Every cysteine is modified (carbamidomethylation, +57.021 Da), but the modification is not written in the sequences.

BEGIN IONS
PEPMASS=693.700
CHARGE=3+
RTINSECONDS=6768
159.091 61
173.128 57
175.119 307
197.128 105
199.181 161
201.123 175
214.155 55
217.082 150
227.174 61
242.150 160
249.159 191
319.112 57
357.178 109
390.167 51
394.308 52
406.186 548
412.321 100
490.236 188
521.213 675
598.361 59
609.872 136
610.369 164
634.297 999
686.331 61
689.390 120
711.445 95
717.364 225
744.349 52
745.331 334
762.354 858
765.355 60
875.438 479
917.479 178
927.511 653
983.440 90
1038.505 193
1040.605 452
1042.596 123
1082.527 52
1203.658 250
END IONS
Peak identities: 175.12 y(1) +R, 406.19 y(3) +CA, 521.21 y(4) +D, 634.30 y(5) +L, 762.35 y(6) +Q, 875.44 y(7) +L, 1038.51 y(8) +Y, 598.36 b(5), 711.45 b(6) +L, 927.51 b(8) +TD, 1040.61 b(9) +I, 1203.66 b(10) +Y, 744.35 y(6)-H2O, 745.33 y(6)-NH3, 199.18 int. LL-CO, 214.16 int. QL-CO, 217.08 int. TD, 227.17 int. LL, 242.15 int. QL, 357.18 int. LDQ
Peptide matches:
1. KLLDQLTDIYLQLDCAR as its M+1 isotope [90%]
Elemental formula: C91H152N24O29S
Monoisotopic mass: 2077.0878 Da
Species: Homo sapiens
Precursor neutral mass: 2078.078 Da (M+1 peak)
Residues the ladder does not order: K1-Q5, T7-D8, C15-A16

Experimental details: Organism of origin: Homo sapiens. Experimental condition: material: cultured cells; fraction: HILIC fraction 10. Protein digestion was performed with trypsin. Fragmentation used: HCD.